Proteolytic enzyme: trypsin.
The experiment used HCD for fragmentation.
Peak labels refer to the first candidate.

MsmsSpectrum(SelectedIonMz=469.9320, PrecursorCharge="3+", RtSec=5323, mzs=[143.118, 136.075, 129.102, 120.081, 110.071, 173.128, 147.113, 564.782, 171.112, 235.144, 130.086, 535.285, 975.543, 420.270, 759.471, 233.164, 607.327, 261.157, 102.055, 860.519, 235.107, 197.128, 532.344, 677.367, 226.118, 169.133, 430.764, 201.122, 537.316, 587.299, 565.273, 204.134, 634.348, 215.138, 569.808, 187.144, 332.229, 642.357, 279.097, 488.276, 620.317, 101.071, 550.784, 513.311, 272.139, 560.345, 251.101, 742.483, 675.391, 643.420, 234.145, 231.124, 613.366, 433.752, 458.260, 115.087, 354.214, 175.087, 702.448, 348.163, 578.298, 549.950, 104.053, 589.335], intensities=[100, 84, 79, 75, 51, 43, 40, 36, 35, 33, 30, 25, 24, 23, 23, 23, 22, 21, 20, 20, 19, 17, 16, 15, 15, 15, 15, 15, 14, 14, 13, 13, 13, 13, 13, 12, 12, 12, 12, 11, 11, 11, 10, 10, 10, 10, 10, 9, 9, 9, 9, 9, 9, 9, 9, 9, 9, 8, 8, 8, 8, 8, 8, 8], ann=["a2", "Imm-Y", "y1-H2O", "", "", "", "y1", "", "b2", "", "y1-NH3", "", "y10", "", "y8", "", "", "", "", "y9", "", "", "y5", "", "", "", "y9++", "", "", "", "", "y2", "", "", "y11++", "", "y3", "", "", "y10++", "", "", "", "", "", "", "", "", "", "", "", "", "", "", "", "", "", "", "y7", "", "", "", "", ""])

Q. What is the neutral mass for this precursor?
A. M = (m/z − 1.00728) × 3 = 1406.774 Da.

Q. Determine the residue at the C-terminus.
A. K, lysine.

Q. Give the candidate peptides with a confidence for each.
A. GIVYDTGGLSIKGK (99%)

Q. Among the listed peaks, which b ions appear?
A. b2.

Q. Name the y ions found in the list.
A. y1, y2, y3, y5, y7, y8, y9, y10 and y11.